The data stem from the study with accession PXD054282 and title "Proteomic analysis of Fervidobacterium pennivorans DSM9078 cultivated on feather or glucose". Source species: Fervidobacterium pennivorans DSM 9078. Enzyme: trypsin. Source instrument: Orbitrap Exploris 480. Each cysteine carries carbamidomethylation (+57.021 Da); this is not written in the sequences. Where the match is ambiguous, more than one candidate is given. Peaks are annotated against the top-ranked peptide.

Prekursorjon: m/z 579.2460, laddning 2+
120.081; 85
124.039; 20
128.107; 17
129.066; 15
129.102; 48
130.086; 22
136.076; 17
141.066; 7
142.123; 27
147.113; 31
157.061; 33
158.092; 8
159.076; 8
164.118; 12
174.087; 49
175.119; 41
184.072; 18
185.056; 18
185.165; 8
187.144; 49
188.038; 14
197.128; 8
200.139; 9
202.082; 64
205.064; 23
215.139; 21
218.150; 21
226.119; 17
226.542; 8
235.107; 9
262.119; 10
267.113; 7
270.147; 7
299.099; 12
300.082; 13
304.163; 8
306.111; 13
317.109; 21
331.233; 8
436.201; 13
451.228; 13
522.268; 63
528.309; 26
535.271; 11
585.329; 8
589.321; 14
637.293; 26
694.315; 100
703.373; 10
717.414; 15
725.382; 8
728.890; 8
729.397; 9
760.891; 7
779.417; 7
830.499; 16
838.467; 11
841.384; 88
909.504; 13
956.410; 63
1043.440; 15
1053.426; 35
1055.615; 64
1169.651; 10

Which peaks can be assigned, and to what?
175.12: y1, 304.16: y2, 451.23: y3, 522.27: y4, 637.29: y5, 694.32: y6, 841.38: y7, 956.41: y8, 1043.44: y9, 202.08: b2, 317.11: b3, 158.09: y1-NH3, 184.07: b2-H2O, 185.06: b2-NH3, 299.10: b3-H2O, 300.08: b3-NH3, 174.09: a2, 120.08: Imm-F

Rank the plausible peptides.
NSDFGDAFER
Reliability: 99%
Another precursor seems to contribute: ITGM[Oxidation]FNPQLKEELAK [z=3] - 147.11: y1, 215.14: b2, 218.15: y2, 331.23: y3, 589.32: y5, 717.41: y6, 830.50: y7, 1055.62: y9, 1169.65: y10